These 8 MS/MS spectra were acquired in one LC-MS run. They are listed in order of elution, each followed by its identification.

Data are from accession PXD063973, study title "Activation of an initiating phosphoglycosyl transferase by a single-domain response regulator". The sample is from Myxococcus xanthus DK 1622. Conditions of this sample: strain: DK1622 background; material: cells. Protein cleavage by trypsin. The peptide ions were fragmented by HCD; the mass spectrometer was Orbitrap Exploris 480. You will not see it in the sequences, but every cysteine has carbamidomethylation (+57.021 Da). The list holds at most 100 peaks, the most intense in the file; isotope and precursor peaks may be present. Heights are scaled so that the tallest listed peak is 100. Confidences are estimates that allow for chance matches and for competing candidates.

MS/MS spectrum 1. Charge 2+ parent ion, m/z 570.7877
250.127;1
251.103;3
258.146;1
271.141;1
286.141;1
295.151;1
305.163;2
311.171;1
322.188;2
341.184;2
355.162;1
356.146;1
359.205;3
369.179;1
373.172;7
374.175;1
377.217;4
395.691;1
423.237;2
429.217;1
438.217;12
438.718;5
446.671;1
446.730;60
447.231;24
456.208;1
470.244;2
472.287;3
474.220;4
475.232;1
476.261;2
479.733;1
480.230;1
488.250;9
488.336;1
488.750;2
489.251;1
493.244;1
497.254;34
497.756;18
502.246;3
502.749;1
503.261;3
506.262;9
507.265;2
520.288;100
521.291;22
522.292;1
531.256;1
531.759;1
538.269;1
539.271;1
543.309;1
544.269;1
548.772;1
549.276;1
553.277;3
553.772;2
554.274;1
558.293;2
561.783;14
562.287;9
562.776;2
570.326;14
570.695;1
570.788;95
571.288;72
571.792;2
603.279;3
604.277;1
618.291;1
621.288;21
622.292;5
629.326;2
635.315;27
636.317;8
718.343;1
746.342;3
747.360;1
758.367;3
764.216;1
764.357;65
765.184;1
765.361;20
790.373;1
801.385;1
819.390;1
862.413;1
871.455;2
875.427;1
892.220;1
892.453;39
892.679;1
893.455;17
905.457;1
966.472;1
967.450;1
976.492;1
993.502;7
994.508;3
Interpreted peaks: 322.188 [y2], 423.237 [y3], 520.288 [y4], 635.315 [y5], 764.357 [y6], 892.453 [y7], 446.730 [y7^2+], 993.502 [y8], 497.254 [y8^2+], 377.217 [b3], 506.262 [b4], 621.288 [b5], 718.343 [b6], 819.390 [b7], 305.163 [y2-NH3], 503.261 [y4-NH3], 618.291 [y5-NH3], 746.342 [y6-H2O], 875.427 [y7-NH3], 438.217 [y7-NH3^2+], 359.205 [b3-H2O], 488.250 [b4-H2O], 603.279 [b5-H2O], 801.385 [b7-H2O], 561.783 [precursor-H2O^2+], 570.788 [precursor^2+], 258.146 [internal KE], 355.162 [internal KED-H2O], 373.172 [internal KED], 474.220 [internal TKED], 374.175 [internal KED 13C], 438.718 [y7-NH3^2+ 13C], 447.231 [y7^2+ 13C], 489.251 [b4-H2O 13C], 497.756 [y8^2+ 13C], 507.265 [b4 13C], 521.291 [y4 13C], 522.292 [y4 13C2], 562.287 [precursor-H2O^2+ 13C], 571.288 [precursor^2+ 13C], 571.792 [precursor^2+ 13C2], 604.277 [b5-H2O 13C], 622.292 [b5 13C], 636.317 [y5 13C], 765.361 [y6 13C], 893.455 [y7 13C], 994.508 [y8 13C]
Best hit: FTKEDPTFR [99%]
Monoisotopic mass: 1139.5611 Da
Explained intensity: 90%
Residues the ladder does not order: F8-R9
Likely interfering peptide: GAAALEAGPGEAK [z=2] - 271.141 [b4], 629.326 [y7], 758.367 [y8], 871.455 [y9]

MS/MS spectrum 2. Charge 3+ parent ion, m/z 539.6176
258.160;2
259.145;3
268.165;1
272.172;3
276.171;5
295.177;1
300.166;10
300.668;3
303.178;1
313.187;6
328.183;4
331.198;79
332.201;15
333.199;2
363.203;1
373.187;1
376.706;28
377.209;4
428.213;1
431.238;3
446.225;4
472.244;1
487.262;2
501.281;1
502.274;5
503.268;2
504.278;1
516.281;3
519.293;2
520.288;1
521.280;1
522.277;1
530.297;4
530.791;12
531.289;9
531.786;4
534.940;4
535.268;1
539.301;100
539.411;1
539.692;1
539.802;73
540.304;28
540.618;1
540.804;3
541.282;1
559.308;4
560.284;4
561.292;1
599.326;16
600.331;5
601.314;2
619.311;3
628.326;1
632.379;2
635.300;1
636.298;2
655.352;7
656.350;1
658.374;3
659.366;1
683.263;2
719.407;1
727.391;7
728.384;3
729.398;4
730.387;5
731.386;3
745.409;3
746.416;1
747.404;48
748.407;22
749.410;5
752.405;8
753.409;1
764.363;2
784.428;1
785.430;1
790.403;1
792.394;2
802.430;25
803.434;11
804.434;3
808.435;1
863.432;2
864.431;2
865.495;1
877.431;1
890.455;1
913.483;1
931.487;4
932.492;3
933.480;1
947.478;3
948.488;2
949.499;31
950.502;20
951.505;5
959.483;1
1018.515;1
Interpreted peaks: 303.178 [y3], 431.238 [y4], 502.274 [y5], 599.326 [y6], 300.166 [y6^2+], 727.391 [b7], 890.455 [b8], 947.478 [b9], 1018.515 [b10], 300.668 [y6^2+ 13C], 600.331 [y6 13C], 948.488 [b9 13C]
Best hit: VGDKVDLYGAPAQGAR [90%]
Monoisotopic mass: 1615.8318 Da
Explained intensity: 8%
Residues the ladder does not order: V1-L7, G14-R16
Likely interfering peptide: KFGSVLDPSK [z=2] - 276.171 [b2], 331.198 [y3], 446.225 [y4], 519.293 [b5], 559.308 [y5], 632.379 [b6], 658.374 [y6], 745.409 [y7], 747.404 [b7], 802.430 [y8], 931.487 [b9], 949.499 [y9]

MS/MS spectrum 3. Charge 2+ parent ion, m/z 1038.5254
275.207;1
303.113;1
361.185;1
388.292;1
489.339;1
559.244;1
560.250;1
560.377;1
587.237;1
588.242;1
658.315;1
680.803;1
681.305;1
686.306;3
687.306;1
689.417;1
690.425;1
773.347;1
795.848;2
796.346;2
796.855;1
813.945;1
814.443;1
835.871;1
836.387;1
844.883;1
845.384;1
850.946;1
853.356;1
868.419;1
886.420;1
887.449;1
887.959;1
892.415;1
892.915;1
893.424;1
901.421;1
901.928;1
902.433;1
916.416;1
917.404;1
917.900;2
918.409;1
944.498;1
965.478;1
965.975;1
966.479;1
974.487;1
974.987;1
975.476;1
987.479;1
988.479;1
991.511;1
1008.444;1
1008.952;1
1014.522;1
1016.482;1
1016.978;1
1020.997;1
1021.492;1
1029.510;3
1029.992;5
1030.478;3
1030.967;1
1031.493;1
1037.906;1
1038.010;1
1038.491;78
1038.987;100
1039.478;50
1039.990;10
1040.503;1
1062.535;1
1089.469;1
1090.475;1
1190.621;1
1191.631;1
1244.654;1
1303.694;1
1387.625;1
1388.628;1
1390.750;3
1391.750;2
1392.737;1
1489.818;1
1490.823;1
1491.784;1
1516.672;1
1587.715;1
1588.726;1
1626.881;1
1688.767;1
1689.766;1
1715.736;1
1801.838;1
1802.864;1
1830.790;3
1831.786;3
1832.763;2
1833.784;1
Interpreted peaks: 275.207 [y2], 388.292 [y3], 489.339 [y4], 560.377 [y5], 689.417 [y6], 1062.535 [y9], 1190.621 [y10], 1303.694 [y11], 1390.750 [y12], 1489.818 [y13], 1626.881 [y14], 813.945 [y14^2+], 944.498 [y16^2+], 303.113 [b3], 587.237 [b5], 686.306 [b6], 773.347 [b7], 886.420 [b8], 1014.522 [b9], 1387.625 [b12], 1516.672 [b13], 1587.715 [b14], 1688.767 [b15], 844.883 [b15^2+], 1801.838 [b16], 901.421 [b16^2+], 965.478 [b17^2+], 868.419 [b8-H2O], 835.871 [b15-H2O^2+], 892.415 [b16-H2O^2+], 892.915 [b16-NH3^2+], 559.244 [a5], 658.315 [a6], 1029.510 [precursor-H2O^2+], 1029.992 [precursor-NH3^2+], 560.250 [a5 13C], 588.242 [b5 13C], 687.306 [b6 13C], 690.425 [y6 13C], 814.443 [y14^2+ 13C], 845.384 [b15^2+ 13C], 893.424 [b16-NH3^2+ 13C], 901.928 [b16^2+ 13C], 902.433 [b16^2+ 13C2], 965.975 [b17^2+ 13C], 966.479 [b17^2+ 13C2], 1191.631 [y10 13C], 1388.628 [b12 13C], 1391.750 [y12 13C], 1490.823 [y13 13C], 1588.726 [b14 13C], 1689.766 [b15 13C]
Best hit: MGNFHVSIKEEDEATLKK [99%]
Monoisotopic mass: 2075.0357 Da
Explained intensity: 15%
Residues the ladder does not order: M1-G2, E10-D12

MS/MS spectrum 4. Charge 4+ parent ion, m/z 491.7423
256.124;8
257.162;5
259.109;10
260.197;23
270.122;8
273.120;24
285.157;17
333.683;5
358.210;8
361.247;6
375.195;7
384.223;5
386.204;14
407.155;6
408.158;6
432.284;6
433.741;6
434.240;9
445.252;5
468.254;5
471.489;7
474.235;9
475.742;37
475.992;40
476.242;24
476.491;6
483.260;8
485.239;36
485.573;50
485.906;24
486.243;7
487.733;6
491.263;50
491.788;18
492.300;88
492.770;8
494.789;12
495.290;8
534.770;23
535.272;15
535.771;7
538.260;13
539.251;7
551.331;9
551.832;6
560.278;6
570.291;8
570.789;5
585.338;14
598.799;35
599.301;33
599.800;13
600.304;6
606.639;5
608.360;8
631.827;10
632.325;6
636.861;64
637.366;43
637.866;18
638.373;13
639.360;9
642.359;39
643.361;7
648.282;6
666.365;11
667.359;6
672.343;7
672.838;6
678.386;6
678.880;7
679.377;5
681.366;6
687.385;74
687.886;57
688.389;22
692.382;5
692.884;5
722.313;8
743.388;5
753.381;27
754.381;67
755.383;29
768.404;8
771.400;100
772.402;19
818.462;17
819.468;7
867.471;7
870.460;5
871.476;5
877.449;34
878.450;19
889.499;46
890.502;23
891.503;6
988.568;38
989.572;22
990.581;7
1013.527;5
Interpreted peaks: 260.197 [y2], 361.247 [y3], 432.284 [y4], 631.827 [y11^2+], 681.366 [y12^2+], 475.742 [precursor-CH4SO^4+], 475.992 [precursor-CH4SO^4+ 13C], 476.242 [precursor-CH4SO^4+ 13C2], 476.491 [precursor-CH4SO^4+ 13C3], 632.325 [y11^2+ 13C]
Best hit: M(ox)GNFHVSIKEEDEATLK [90%]
Monoisotopic mass: 1962.9357 Da
Explained intensity: 9%
Residues the ladder does not order: M1-H5, S7-E13, L16-K17

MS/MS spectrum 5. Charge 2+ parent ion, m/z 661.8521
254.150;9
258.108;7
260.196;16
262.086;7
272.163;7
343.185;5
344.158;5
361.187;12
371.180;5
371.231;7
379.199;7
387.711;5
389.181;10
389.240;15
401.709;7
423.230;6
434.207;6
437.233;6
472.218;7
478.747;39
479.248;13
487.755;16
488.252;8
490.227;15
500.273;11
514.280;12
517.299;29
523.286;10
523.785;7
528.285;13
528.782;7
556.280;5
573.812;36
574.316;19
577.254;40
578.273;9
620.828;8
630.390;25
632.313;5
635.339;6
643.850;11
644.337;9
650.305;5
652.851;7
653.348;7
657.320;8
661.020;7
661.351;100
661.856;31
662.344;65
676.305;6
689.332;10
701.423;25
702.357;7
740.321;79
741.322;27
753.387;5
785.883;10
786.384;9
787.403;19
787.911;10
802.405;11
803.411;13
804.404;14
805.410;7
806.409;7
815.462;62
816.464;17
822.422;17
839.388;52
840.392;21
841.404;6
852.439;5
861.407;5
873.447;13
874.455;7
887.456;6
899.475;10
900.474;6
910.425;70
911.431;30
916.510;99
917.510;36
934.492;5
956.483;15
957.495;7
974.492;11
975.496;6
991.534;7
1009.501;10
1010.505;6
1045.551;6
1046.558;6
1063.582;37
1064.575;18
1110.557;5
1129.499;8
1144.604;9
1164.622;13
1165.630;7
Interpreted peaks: 260.196 [y2], 389.240 [y3], 517.299 [y4], 630.390 [y5], 701.423 [y6], 815.462 [y7], 916.510 [y8], 1063.582 [y9], 1164.622 [y10], 371.231 [y3-H2O], 500.273 [y4-NH3], 899.475 [y8-NH3], 1046.558 [y9-NH3], 523.286 [y9-H2O^2+], 573.812 [y10-H2O^2+], 389.181 [b4-H2O], 490.227 [b5-H2O], 676.305 [b7-NH3], 652.851 [precursor-H2O^2+], 653.348 [precursor-NH3^2+], 661.856 [precursor^2+], 434.207 [internal FTNA], 523.785 [y9-H2O^2+ 13C], 574.316 [y10-H2O^2+ 13C], 816.464 [y7 13C], 900.474 [y8-NH3 13C], 917.510 [y8 13C], 1165.630 [y10 13C]
Best hit: GTTFTNAIQEIK [99%]
Monoisotopic mass: 1321.6878 Da
Explained intensity: 35%
Residues the ladder does not order: G1-T2, I11-K12
Likely interfering peptide: TCKELGIATVAVYSEADR [z=3] - 262.086 [b2], 361.187 [y3], 632.313 [b5], 689.332 [b6], 740.321 [y6], 839.388 [y7], 873.447 [b8], 910.425 [y8], 1009.501 [y9], 1144.604 [b11]

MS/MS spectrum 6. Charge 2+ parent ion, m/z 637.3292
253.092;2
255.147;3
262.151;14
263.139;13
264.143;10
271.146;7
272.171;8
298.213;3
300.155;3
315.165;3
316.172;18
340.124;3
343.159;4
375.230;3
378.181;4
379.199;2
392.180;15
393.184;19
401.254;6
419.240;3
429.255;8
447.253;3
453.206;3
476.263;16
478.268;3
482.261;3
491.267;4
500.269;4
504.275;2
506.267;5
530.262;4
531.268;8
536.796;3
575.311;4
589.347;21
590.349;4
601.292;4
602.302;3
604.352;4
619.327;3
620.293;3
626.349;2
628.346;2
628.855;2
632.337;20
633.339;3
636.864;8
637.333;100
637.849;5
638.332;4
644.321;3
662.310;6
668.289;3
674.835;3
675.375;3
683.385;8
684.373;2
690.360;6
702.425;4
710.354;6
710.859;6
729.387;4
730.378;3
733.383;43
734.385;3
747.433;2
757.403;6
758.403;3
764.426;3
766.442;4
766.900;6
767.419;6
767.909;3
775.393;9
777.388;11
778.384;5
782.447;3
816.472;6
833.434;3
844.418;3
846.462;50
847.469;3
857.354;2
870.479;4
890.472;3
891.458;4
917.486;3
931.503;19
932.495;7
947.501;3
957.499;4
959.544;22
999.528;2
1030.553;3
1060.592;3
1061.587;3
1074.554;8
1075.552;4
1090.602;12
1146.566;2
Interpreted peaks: 272.171 [y2], 419.240 [y3], 476.263 [y4], 589.347 [y5], 702.425 [y6], 816.472 [y7], 931.503 [y8], 1030.553 [y9], 343.159 [b4], 255.147 [y2-NH3], 668.289 [b7-NH3], 315.165 [a4], 637.333 [precursor^2+], 590.349 [y5 13C]
Best hit: GADVDNILGFPR [90%]
Monoisotopic mass: 1272.6463 Da
Explained intensity: 27%
Residues the ladder does not order: G1-D3, P11-R12

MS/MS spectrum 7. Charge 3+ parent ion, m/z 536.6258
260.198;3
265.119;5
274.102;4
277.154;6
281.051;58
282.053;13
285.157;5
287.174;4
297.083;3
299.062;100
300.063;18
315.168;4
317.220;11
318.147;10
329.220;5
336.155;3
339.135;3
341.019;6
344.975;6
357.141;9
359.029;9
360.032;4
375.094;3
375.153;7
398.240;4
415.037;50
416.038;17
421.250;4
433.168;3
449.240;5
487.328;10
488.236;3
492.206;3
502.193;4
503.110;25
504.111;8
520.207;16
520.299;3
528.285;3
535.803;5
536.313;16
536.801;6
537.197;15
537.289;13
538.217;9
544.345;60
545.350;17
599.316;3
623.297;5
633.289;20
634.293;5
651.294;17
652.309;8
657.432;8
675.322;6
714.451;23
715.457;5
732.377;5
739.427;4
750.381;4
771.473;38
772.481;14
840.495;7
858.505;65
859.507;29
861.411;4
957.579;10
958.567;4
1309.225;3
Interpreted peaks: 260.198 [y2], 317.220 [y3], 487.328 [y5], 544.345 [y6], 657.432 [y7], 329.220 [y7^2+], 714.451 [y8], 771.473 [y9], 858.505 [y10], 957.579 [y11], 274.102 [b3], 375.153 [b4], 651.294 [b6], 750.381 [b7], 840.495 [y10-H2O], 421.250 [y10-NH3^2+], 357.141 [b4-H2O], 520.207 [b5-H2O], 633.289 [b6-H2O], 265.119 [internal TY], 277.154 [internal YL], 285.157 [internal GGLG], 315.168 [internal SGGL], 318.147 [internal ATY-H2O], 336.155 [internal ATY], 449.240 [internal ATYL], 545.350 [y6 13C], 634.293 [b6-H2O 13C], 715.457 [y8 13C], 772.481 [y9 13C], 859.507 [y10 13C]
Best hit: SDATYLVSGGLGGLGLK [99%]
Monoisotopic mass: 1606.8566 Da
Explained intensity: 48%
Residues the ladder does not order: S1-A3, Y5-L6, G13-L14, L16-K17

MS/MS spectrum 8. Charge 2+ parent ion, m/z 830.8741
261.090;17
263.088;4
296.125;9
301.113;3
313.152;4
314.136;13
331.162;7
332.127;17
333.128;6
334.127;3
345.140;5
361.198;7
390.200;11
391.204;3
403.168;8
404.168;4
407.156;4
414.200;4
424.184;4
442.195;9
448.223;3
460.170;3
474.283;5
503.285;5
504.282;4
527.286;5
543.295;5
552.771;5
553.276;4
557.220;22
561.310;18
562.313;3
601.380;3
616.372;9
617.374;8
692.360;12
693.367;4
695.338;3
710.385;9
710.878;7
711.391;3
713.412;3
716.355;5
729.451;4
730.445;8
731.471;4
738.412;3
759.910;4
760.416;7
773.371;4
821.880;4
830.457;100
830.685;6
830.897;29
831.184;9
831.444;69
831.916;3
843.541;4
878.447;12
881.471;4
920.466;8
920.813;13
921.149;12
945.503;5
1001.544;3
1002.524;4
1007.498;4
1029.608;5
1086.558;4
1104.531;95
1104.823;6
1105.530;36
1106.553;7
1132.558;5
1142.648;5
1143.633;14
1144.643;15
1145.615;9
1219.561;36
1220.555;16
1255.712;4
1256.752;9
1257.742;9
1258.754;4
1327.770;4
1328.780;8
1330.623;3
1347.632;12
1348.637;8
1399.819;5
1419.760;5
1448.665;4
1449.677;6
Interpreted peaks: 361.198 [y2], 474.283 [y3], 561.310 [y4], 692.360 [y5], 878.447 [y6], 1007.498 [y7], 1104.531 [y8], 552.771 [y8^2+], 1219.561 [y9], 1347.632 [y10], 1448.665 [y11], 773.371 [y12^2+], 314.136 [b3], 442.195 [b4], 557.220 [b5], 543.295 [y4-H2O], 296.125 [b3-H2O], 424.184 [b4-H2O], 414.200 [a4], 821.880 [precursor-H2O^2+], 345.140 [internal TQD], 553.276 [y8^2+ 13C], 562.313 [y4 13C], 693.367 [y5 13C], 1105.530 [y8 13C], 1220.555 [y9 13C], 1348.637 [y10 13C], 1449.677 [y11 13C]
Best hit: DPTQDPEWMSLWR [99%]
Monoisotopic mass: 1659.7351 Da
Explained intensity: 39%
Residues the ladder does not order: W12-R13
Likely interfering peptide: MEAALNDALILINEK [z=2] - 261.090 [b2], 332.127 [b3], 390.200 [y3], 403.168 [b4], 503.285 [y4], 616.372 [y5], 729.451 [y6], 1142.648 [y10]